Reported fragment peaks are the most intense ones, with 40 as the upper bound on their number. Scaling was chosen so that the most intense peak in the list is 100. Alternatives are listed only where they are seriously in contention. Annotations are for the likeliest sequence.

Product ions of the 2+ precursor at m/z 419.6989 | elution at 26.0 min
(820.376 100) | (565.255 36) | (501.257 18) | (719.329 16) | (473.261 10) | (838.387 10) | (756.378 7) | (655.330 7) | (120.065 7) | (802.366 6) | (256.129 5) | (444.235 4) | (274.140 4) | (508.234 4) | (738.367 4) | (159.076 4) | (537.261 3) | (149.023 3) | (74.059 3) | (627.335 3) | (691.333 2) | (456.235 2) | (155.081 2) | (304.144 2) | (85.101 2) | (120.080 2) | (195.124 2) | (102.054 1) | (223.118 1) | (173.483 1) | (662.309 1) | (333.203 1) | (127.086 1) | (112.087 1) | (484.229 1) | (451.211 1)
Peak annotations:
120.065: y1 +T
274.140: y3 +PG
304.144: b2 +RM[Oxidation]
451.211: b3 +F
508.234: b4 +G
565.255: b5 +G
662.309: b6 +P
719.329: b7 +G
102.054: y1-H2O
159.076: y2-H2O
256.129: y3-H2O
444.235: b4-CH4SO
501.257: b5-CH4SO
655.330: b7-CH4SO
537.261: a5
691.333: a7
838.387: precursor
74.059: imm(T)
112.087: imm(R-NH3)
120.080: imm(F)
Top candidate: RM[Oxidation]FGGPGT (prob. 99%)
Precursor error: +3.5 ppm
Share of listed intensity explained: 47%
Source protein: Vimentin (VIM, P08670)
Location: 13-20
Residues whose order the peaks leave open: R1-M2

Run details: Species: Homo sapiens. Experimental condition: run type: fraction series; strain: SK-N-MC expressing HLA-A*02:01; material: cells; health: Ewing sarcoma; treatment: untreated; extract: HLA class I peptides (bb7.2 immunoprecipitation); fraction: 4. Digestion protocol: none (no protease). Tandem mass spectra were obtained on Orbitrap Fusion.